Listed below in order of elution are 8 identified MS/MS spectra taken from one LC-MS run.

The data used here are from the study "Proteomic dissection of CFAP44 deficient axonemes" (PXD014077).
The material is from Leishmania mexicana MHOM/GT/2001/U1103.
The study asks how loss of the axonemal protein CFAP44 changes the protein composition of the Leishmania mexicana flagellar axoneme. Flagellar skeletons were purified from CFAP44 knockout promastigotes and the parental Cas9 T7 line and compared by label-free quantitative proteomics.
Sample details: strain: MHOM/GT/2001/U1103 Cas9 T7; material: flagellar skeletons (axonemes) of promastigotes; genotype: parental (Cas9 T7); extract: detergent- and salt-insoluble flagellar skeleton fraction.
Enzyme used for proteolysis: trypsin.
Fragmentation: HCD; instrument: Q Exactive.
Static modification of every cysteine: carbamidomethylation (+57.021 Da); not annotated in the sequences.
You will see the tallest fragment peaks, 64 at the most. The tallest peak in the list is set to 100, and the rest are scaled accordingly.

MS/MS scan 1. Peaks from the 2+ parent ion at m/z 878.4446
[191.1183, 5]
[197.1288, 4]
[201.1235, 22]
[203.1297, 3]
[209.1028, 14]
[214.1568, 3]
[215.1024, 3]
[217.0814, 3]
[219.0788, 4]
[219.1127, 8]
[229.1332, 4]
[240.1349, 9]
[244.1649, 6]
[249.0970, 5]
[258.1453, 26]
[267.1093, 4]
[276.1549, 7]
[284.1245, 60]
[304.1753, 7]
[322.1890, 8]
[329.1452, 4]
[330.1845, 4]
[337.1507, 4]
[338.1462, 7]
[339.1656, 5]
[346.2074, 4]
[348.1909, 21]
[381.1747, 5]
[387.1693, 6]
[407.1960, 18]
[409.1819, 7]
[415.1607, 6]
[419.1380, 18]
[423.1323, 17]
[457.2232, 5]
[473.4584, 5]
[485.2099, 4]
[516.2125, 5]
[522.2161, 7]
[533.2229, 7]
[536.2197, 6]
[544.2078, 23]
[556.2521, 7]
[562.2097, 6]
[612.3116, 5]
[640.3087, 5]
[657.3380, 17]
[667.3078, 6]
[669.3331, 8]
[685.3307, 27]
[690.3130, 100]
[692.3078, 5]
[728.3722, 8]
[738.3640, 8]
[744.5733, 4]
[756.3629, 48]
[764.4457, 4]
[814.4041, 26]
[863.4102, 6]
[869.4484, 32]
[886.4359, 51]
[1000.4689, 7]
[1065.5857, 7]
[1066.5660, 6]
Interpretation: SIFAEHAIPVPADMEK via the M+1 peak (99%)
Chemical formula: C79H123N19O24S
Explained intensity: 70%
Bonds covered: 9 of 15
Source protein: Activator of Hsp90 ATPase AHSA1-like N-terminal domain-containing protein (LMXM_18_0210, E9ARF8)
Precursor neutral mass: 1754.875 Da (M+1 peak)
Residues whose order the peaks leave open: S1-I2, A4-H6, P9-V10, P11-A12, E15-K16
Ions assigned: 191.12: internal-FA-28; 197.13: internal-PV; 201.12: b2; 209.10: internal-HA; 219.11: internal-FA; 249.10: internal-EH-18; 258.15: y2-18; 267.11: internal-EH; 276.15: y2; 284.12: internal-PAD; 322.19: internal-HAI; 330.18: b3-18; 338.15: internal-AEH; 348.19: b3; 407.20: y3; 409.18: internal-AEHA; 522.22: y4; 544.21: internal-PADME; 657.34: a6; 685.33: b6; 690.31: y6; 728.37: a7; 738.36: b7-18; 756.36: b7; 869.45: b8; 886.44: y8; 1065.59: b10

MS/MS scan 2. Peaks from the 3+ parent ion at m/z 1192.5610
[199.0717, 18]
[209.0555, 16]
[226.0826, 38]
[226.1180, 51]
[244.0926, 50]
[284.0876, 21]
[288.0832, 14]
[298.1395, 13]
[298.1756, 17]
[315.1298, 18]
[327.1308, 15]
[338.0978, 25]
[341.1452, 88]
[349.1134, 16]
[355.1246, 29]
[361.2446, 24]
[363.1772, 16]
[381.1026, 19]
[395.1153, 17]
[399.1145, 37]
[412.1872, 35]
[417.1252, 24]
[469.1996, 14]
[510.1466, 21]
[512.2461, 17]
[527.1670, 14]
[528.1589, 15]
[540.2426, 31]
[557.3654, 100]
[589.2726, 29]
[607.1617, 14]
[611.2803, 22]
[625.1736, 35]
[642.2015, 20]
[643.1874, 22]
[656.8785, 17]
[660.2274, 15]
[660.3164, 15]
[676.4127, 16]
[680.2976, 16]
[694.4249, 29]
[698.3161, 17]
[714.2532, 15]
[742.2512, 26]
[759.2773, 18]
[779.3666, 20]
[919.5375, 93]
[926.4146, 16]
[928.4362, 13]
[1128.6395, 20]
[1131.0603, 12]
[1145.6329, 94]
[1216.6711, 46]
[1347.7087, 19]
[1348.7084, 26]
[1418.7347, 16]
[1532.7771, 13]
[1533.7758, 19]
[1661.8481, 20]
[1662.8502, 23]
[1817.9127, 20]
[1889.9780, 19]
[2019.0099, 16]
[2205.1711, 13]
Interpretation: ENEGDDVPQDAGAASVEAGVENAMAPEPQHPVTIK via the M+3 peak (90%)
Chemical formula: C149H234N42O58S
Explained intensity: 66%
Bonds covered: 13 of 34
Source protein: Elongin-C (LMXM_28_0280, E9AZI9)
Precursor neutral mass: 3574.661 Da (M+3 peak)
Residues whose order the peaks leave open: E1-N2, E3-V7, P8-A18, G19-V20, P26-E27, P28-Q29, P31-V32, T33-K35
Ions assigned: 226.08: b2-18; 226.12: internal-PQ; 244.09: b2; 288.08: internal-GDD; 298.14: internal-APE; 298.18: internal-PVT; 315.13: internal-QDA; 341.15: internal-PQD; 355.12: b3-18; 361.24: y3; 363.18: internal-PQH; 417.13: internal-EGDD; 527.17: b5-18; 528.16: b5-17; 540.24: internal-PQDAGA; 557.37: y5; 589.27: internal-PEPQH; 642.20: b6-18; 643.19: b6-17; 676.41: y6-18; 694.42: y6; 742.25: b7-17; 759.28: b7; 919.54: y8; 1145.63: y10; 1216.67: y11; 1347.71: y12; 1348.71: y12 isotope; 1418.73: y13; 1532.78: y14; 1533.78: y14 isotope; 1661.85: y15; 1662.85: y15 isotope; 1817.91: y17

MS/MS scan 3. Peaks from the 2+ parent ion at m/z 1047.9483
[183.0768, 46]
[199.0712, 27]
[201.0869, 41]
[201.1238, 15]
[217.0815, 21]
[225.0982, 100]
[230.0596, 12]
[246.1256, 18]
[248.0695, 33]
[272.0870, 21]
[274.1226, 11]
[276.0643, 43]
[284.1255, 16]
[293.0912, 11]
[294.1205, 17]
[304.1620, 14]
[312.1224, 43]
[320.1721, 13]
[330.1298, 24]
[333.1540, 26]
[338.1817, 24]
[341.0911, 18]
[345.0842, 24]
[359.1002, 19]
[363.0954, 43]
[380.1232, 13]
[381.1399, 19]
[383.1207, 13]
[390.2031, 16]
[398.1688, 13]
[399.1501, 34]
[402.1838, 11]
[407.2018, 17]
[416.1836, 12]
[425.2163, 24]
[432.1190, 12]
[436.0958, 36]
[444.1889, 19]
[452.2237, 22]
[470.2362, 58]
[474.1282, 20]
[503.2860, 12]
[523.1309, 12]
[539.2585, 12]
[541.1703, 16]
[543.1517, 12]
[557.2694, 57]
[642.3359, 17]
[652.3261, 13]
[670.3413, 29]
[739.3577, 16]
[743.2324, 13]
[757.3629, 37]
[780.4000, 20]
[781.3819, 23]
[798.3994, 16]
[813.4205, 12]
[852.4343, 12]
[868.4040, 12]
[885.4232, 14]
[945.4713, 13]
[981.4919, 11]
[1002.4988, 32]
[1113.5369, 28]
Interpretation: EAESCDCLQGFQLSHSLGG (90%)
Chemical formula: C85H131N25O33S2
Explained intensity: 48%
Bonds covered: 8 of 18
Precursor neutral mass: 2093.882 Da
Specificity: one end was not made by the enzyme
Residues whose order the peaks leave open: E1-A2, S4-Q9, H15-G19
Ions assigned: 183.08: b2-18; 201.09: b2; 312.12: b3-18; 320.17: internal-LSH-18; 330.13: b3; 333.15: internal-QGF; 338.18: internal-LSH; 345.08: internal-SCD-18; 363.10: internal-SCD; 399.15: b4-18; 425.22: internal-LSHS; 436.10: internal-CDC; 452.22: y5-18; 470.24: y5; 523.13: internal-SCDC; 539.26: y6-18; 557.27: y6; 670.34: y7; 780.40: y8-18; 781.38: y8-17; 798.40: y8; 945.47: y9; 1002.50: y10; 1113.54: y11-17

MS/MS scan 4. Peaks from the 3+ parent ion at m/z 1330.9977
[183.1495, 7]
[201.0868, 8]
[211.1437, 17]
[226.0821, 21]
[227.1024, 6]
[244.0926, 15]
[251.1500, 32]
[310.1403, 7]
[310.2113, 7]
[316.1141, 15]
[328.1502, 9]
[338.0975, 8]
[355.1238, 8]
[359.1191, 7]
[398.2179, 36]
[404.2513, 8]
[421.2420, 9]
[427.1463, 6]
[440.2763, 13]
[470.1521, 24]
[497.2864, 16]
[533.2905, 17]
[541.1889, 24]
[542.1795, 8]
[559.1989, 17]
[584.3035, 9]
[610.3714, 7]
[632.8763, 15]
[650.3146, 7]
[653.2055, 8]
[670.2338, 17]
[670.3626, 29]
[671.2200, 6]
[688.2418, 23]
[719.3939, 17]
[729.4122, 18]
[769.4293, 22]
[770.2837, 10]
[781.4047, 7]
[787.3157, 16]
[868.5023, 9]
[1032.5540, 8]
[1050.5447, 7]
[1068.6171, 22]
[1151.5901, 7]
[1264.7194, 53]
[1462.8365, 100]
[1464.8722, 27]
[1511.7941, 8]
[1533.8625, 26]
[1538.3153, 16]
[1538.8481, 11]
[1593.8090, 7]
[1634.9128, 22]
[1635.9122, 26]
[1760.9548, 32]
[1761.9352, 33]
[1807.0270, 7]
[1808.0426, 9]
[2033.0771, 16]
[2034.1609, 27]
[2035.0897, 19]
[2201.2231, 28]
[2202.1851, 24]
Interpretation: ENEDAEVQPLVYGGESAPAPETATAPTPVSLVVTEHKR via the M+2 peak (85%); else ENEDAEVQ[Deamidated]PLVYGGESAPAPETATAPTPVSLVVTEHKR via the M+1 peak (5%)
Chemical formula: C173H274N46O62
Explained intensity: 61%
Bonds covered: 16 of 37
Source protein: Flagellar attachment zone protein 1 conserved domain-containing protein (LMXM_25_1060, E9AXI5)
Precursor neutral mass: 3989.971 Da (M+2 peak)
Residues whose order the peaks leave open: E1-N2, E3-A5, Q8-A17, P18-A19, P20-E21, T22-A23, P26-T27, P28-V29, S30-L31, T34-E35, H36-R38
Ions assigned, taking the likeliest candidate: 183.15: internal-PL-28; 201.09: internal-AE; 211.14: internal-PL; 226.08: b2-18; 227.10: internal-PE; 244.09: b2; 310.14: internal-PET-18; 310.21: internal-PLV; 316.11: internal-EDA; 328.15: internal-PET; 355.12: b3-18; 359.12: internal-NED; 440.28: y3; 470.15: b4-18; 541.19: b5-18; 542.18: b5-17; 559.20: b5; 632.88: y11^2+; 670.23: b6-18; 670.36: y5; 671.22: b6-17; 688.24: b6; 769.43: y6; 770.28: b7-17; 787.32: b7; 868.50: y7; 1068.62: y9; 1264.72: y11; 1462.84: y13; 1533.86: y14; 1634.91: y15; 1635.91: y15 isotope; 1807.03: y17; 1808.04: y17 isotope; 2033.08: y19; 2201.22: y21

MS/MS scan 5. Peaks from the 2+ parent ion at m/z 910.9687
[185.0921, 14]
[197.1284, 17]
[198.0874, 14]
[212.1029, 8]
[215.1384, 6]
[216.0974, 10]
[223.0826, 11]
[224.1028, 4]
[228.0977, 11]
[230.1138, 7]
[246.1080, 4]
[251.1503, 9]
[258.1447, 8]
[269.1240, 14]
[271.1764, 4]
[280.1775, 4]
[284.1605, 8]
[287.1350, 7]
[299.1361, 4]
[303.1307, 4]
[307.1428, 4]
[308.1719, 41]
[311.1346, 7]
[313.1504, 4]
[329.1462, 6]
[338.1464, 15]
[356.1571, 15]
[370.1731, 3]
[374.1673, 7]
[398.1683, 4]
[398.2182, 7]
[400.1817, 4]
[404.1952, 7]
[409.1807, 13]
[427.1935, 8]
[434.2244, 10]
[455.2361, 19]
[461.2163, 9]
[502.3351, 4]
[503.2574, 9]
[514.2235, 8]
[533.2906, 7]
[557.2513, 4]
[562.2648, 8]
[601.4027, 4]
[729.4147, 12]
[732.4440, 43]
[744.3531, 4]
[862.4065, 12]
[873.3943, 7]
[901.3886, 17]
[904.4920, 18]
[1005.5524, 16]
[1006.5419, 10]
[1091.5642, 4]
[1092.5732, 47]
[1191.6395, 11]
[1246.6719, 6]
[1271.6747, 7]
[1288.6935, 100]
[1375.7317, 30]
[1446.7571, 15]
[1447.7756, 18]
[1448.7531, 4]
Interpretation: SAAGSASPVSTGDMVTLLR via the M+1 peak (99%)
Chemical formula: C75H130N22O28S
Explained intensity: 57%
Bonds covered: 11 of 18
Source protein: Uncharacterized protein (LMXM_25_1680, E9AXP9)
Precursor neutral mass: 1819.923 Da (M+1 peak)
Residues whose order the peaks leave open: S1-A3, S10-T11, G12-D13, T16-R19
Ions assigned: 185.09: internal-SP; 197.13: internal-PV; 198.09: internal-AGS-18; 212.10: b3-18; 215.14: internal-TL; 216.10: internal-AGS; 228.10: internal-SAS-18; 230.11: b3; 246.11: internal-SAS; 269.12: b4-18; 271.18: y2-17; 284.16: internal-SPV; 287.14: b4; 303.13: internal-GSAS; 356.16: b5-18; 374.17: b5; 427.19: b6-18; 502.34: y4; 514.22: b7-18; 601.40: y5; 732.44: y6; 904.49: y8; 1092.57: y10; 1191.64: y11; 1271.67: y12-17; 1288.69: y12; 1375.73: y13; 1446.76: y14

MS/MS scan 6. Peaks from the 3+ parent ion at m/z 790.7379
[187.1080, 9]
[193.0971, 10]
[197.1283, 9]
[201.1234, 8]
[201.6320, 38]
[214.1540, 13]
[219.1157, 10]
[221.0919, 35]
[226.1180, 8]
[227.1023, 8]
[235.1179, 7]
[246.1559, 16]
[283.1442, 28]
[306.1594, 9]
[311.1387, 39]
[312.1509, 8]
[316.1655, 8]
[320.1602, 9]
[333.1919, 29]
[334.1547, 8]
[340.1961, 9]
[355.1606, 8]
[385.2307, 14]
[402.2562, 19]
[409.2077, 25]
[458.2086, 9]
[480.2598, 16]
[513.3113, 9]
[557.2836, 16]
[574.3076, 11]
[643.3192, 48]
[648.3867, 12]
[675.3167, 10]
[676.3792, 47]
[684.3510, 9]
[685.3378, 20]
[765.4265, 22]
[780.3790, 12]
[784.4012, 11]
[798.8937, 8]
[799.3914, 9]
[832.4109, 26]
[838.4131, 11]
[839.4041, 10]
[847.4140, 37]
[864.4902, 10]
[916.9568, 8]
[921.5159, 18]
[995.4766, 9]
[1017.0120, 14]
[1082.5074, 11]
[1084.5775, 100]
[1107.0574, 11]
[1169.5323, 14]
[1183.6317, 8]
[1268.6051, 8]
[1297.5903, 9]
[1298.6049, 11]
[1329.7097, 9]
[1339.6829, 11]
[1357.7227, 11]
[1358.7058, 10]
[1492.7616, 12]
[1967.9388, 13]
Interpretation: YGVSLRPPVDVSSYFQGDARR via the M+1 peak (90%)
Chemical formula: C105H161N31O32
Explained intensity: 70%
Bonds covered: 9 of 20
Source protein: EF-hand domain-containing protein (LMXM_08_1120, E9AMI2)
Precursor neutral mass: 2369.192 Da (M+1 peak)
Residues whose order the peaks leave open: Y1-G2, S4-R6, P8-D10, Y14-Q16, G17-D18, A19-R21
Ions assigned: 187.11: internal-VS; 193.10: a2; 197.13: internal-PV; 201.12: internal-SL; 201.63: y3^2+; 221.09: b2; 283.14: internal-YF-28; 311.14: internal-YF; 320.16: b3; 385.23: y3-17; 402.26: y3; 409.21: internal-PPVD; 557.28: y5-17; 574.31: y5; 643.32: y11^2+; 648.39: a6; 676.38: b6; 684.35: y6-18; 685.34: y6-17; 784.40: precursor-18^3+; 798.89: y14^2+; 799.39: y14^2+ isotope; 832.41: y7-17; 838.41: y15-18^2+; 847.41: y15^2+; 916.96: y16-17^2+; 995.48: y8-17; 1017.01: y18-17^2+; 1082.51: y9-17; 1084.58: b10; 1169.53: y10-17; 1183.63: b11; 1268.61: y11-17; 1329.71: a13; 1339.68: b13-18; 1357.72: b13; 1967.94: b18

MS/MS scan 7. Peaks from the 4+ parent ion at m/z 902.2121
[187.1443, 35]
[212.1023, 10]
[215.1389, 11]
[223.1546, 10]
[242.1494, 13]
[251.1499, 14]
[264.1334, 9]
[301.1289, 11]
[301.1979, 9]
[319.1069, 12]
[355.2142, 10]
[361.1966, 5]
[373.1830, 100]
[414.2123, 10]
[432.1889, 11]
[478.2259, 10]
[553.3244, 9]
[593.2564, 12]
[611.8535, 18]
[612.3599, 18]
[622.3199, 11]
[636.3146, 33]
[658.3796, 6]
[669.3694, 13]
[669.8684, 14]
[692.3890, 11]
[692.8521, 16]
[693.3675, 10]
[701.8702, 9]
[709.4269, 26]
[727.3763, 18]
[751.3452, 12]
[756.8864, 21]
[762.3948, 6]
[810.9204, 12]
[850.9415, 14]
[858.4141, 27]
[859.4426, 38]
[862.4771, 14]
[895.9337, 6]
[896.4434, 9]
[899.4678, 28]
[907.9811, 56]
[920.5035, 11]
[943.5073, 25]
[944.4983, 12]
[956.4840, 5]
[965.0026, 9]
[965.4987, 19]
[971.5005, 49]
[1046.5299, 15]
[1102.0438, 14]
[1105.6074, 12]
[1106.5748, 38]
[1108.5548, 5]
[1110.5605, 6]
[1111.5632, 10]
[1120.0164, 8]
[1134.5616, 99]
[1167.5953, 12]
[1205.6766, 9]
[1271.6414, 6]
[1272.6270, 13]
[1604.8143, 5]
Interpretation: RTDPVTGMIYHLQYNPPPADDTALLDRLQHR via the M+2 peak (95%)
Chemical formula: C158H247N47O48S
Explained intensity: 73%
Bonds covered: 17 of 30
Source protein: Adenylate kinase (LMXM_21_1250, E9AVA9)
Precursor neutral mass: 3604.819 Da (M+2 peak)
Residues whose order the peaks leave open: R1-D3, P4-G7, A19-D20, T22-D26, L28-R31
Ions assigned: 212.10: internal-NP; 223.15: internal-HL-28; 242.15: internal-LQ; 251.15: internal-HL; 301.13: internal-YH; 355.21: y5^2+; 373.18: b3; 414.21: internal-IYH; 553.32: y4; 593.26: internal-PPPADD; 611.85: y10^2+; 612.36: y10^2+ isotope; 636.31: b11^2+; 669.37: y11^2+; 669.87: y11^2+ isotope; 692.39: y5-17; 692.85: b12^2+; 709.43: y5; 727.38: b7; 756.89: b13^2+; 762.39: y13^2+; 810.92: y14^2+; 850.94: y15-17^2+; 858.41: b8; 859.44: y15^2+; 899.47: y16-17^2+; 907.98: y16^2+; 920.50: y7-17; 943.51: a9; 956.48: y17-17^2+; 965.00: y17^2+; 965.50: y17^2+ isotope; 971.50: b9; 1046.53: y18^2+; 1102.04: y19-17^2+; 1110.56: y19^2+; 1134.56: b10; 1205.68: y10-17

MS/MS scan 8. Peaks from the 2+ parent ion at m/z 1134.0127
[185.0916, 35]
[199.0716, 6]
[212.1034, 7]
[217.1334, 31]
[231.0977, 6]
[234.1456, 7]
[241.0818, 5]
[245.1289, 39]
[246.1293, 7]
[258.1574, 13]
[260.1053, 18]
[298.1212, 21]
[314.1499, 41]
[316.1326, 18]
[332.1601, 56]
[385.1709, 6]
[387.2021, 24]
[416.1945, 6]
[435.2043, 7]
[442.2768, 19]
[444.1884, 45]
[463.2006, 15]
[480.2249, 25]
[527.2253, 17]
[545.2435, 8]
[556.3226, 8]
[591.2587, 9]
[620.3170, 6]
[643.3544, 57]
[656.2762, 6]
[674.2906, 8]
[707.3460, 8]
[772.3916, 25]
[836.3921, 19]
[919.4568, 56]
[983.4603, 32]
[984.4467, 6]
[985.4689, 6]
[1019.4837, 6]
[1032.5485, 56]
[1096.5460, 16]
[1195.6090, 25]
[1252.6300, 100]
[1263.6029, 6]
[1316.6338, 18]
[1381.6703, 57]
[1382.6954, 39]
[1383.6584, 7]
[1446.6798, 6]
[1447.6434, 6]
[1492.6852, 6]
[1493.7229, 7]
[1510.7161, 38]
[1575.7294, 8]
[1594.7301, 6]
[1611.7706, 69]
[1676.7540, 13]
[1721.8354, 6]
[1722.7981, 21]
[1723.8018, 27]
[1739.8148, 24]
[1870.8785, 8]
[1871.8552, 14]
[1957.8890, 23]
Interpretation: FPSMQTEEGYLFESNAIM[Oxidation]R via the M+1 peak (99%)
Chemical formula: C99H148N24O33S2
Explained intensity: 72%
Bonds covered: 10 of 18
Source protein: Elongation factor-1 gamma (LMXM_09_0970, E9AMU9)
Precursor neutral mass: 2266.011 Da (M+1 peak)
Residues whose order the peaks leave open: F1-P2, T6-E8, G9-Y10, N15-R19
Ions assigned: 217.13: a2; 245.13: b2; 258.16: y2-64; 298.12: internal-PSM-18; 314.15: b3-18; 316.13: internal-PSM; 332.16: b3; 435.20: a4; 442.28: y4-64; 444.19: internal-PSMQ; 463.20: b4; 556.32: y5-64; 591.26: b5; 620.32: y5; 643.35: y6-64; 674.29: b6-18; 707.35: y6; 772.39: y7-64; 836.39: y7; 919.46: y8-64; 983.46: y8; 1032.55: y9-64; 1096.55: y9; 1195.61: y10-64; 1252.63: y11-64; 1316.63: y11; 1381.67: y12-64; 1510.72: y13-64; 1611.77: y14-64; 1739.81: y15-64; 1957.89: y17-64